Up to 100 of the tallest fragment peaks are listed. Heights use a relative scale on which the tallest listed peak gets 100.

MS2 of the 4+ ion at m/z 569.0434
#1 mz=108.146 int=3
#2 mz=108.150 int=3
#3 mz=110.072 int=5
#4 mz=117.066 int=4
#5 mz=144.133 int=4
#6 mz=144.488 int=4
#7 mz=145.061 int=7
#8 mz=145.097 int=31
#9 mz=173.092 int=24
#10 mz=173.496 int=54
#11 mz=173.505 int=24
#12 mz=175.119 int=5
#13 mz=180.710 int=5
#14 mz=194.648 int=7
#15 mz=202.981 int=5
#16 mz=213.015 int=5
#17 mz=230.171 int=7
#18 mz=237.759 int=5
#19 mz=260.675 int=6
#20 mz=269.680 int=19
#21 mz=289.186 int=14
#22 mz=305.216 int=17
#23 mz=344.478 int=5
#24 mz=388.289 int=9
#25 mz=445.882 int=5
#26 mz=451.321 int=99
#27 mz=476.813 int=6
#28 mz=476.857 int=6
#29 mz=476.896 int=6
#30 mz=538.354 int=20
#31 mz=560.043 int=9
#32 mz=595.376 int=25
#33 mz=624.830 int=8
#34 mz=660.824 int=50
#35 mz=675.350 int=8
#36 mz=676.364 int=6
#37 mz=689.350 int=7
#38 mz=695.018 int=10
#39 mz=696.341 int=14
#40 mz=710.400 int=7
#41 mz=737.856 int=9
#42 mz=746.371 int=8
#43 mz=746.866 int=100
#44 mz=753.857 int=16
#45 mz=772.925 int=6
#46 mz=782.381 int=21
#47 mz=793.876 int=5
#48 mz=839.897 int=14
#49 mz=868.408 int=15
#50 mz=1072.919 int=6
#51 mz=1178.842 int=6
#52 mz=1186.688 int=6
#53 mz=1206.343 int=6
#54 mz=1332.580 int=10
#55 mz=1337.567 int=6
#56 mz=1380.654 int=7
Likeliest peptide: TAADK[TMTpro]DRGEEDADGSK[TMTpro], 99%
Molecular formula: C80[13C]14H155N23[15N]4O37; Calculated monoisotopic mass: 2272.1428 Da; Taxon: Mus musculus; Observed mass: 2272.144 Da
Annotation:
117.07: GS-28 internal
145.06: GS internal
145.10: a2
173.09: b2
260.68: y2-18^2+
269.68: y2^2+
289.19: y3-18^2+
305.22: tag ion
451.32: y1
538.35: y2
595.38: y3
624.83: b9^2+
689.35: b10^2+
710.40: y4
737.86: b11-18^2+
746.87: b11^2+
782.38: b12^2+
839.90: b13^2+
868.41: b14^2+

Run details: The sample comes from Mus musculus. Proteins were digested with trypsin. Spectra were acquired by HCD fragmentation; the instrument was Orbitrap Fusion.